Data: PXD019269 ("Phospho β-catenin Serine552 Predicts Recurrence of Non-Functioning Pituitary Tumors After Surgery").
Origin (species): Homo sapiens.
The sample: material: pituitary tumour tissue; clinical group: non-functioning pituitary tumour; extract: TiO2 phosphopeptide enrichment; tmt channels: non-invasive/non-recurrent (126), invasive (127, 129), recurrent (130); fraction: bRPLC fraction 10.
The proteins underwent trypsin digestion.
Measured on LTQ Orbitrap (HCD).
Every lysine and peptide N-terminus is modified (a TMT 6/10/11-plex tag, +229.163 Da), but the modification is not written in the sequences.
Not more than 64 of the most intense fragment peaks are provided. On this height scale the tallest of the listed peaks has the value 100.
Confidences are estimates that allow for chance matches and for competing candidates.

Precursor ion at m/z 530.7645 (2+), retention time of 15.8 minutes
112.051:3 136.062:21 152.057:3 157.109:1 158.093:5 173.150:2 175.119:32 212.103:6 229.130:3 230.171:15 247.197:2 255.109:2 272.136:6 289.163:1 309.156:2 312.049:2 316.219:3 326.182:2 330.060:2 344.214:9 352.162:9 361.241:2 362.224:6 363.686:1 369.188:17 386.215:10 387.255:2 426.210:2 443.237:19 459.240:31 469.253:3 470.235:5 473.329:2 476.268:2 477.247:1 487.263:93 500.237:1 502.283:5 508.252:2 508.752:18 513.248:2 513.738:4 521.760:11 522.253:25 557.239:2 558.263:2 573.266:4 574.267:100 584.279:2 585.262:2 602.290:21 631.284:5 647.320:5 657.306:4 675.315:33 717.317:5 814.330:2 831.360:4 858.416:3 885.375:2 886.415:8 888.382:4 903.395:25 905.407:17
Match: NDDTPNR [very strong, 99%]
Modified residues: only the fixed ones; Chemical formula: C39[13C]4H70N13[15N]O17; Calculated monoisotopic mass: 1059.5148 Da; Matched intensity: 71%; Cleavages seen: 6 of 6; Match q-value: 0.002; Protein: Secretogranin-2 (SCG2, P13521); Location: 576-582
Ions assigned:
112.051 3 ?
136.062 21 ?
152.057 3 ?
157.109 1 y1-H2O
158.093 5 y1-NH3
173.150 2 ?
175.119 32 y1
212.103 6 PN internal
229.130 3 ?
230.171 15 whole tag
247.197 2 ?
255.109 2 ?
272.136 6 y2-NH3
289.163 1 y2
309.156 2 ?
312.049 2 ?
316.219 3 a1
326.182 2 ?
330.060 2 ?
344.214 9 b1
352.162 9 ?
361.241 2 ?
362.224 6 ?
363.686 1 ?
369.188 17 y3-NH3
386.215 10 y3
387.255 2 ?
426.210 2 ?
443.237 19 ?
459.240 31 b2
469.253 3 y4-H2O
470.235 5 y4-NH3
473.329 2 ?
476.268 2 ?
477.247 1 ?
487.263 93 y4
500.237 1 ?
502.283 5 ?
508.252 2 ?
508.752 18 ?
513.248 2 ?
513.738 4 ?
521.760 11 prec-H2O²⁺
522.253 25 prec-NH3²⁺
557.239 2 b3-NH3
558.263 2 ?
573.266 4 ?
574.267 100 b3
584.279 2 y5-H2O
585.262 2 y5-NH3
602.290 21 y5
631.284 5 ?
647.320 5 a4
657.306 4 b4-H2O
675.315 33 b4
717.317 5 y6
814.330 2 ?
831.360 4 ?
858.416 3 a6
885.375 2 ?
886.415 8 b6
888.382 4 ?
903.395 25 ?
905.407 17 ?